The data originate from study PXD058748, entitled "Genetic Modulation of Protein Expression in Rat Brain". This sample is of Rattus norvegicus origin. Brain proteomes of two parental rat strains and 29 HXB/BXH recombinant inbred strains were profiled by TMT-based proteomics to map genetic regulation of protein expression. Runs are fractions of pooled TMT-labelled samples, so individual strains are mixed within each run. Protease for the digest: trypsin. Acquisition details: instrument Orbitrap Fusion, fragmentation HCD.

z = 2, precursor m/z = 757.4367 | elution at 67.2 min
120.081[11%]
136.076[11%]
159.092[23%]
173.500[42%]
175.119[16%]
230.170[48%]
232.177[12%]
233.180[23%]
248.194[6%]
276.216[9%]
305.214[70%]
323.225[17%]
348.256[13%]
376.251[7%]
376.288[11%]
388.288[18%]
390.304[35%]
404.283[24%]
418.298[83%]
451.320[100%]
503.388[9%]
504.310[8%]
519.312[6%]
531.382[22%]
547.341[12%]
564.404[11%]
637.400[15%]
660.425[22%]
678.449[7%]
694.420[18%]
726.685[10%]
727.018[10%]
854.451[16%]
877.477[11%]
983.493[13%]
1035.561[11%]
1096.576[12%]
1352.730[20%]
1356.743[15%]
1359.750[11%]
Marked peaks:
  451.32 y1 +K[+304.2071]
  637.40 y2 +W
  694.42 y3 +G
  854.45 y4 +C[+57.0215]
  983.49 y5 +E
  1096.58 y6 +I
  418.30 b1 +[+304.2071]-L
  531.38 b2 +I
  660.43 b3 +E
  877.48 b5 +C[+57.0215]G
  390.30 a1
  503.39 a2
  159.09 W immonium
  305.21 intact tag
Hits:
#1 [+304.2071]-LIEC[+57.0215]GWK[+304.2071] | 99%
Modified residues: a TMTpro tag on the N-terminus, carbamidomethylation on C4 and a TMTpro tag on K7; Monoisotopic mass: 1512.8620 Da; Intensity explained: 54%; Bonds covered: 6 of 6; Protein: Transcription and mRNA export factor ENY2 (Eny2, A6HRB2); Neutral mass: 1512.859 Da; Residues the ladder does not order: none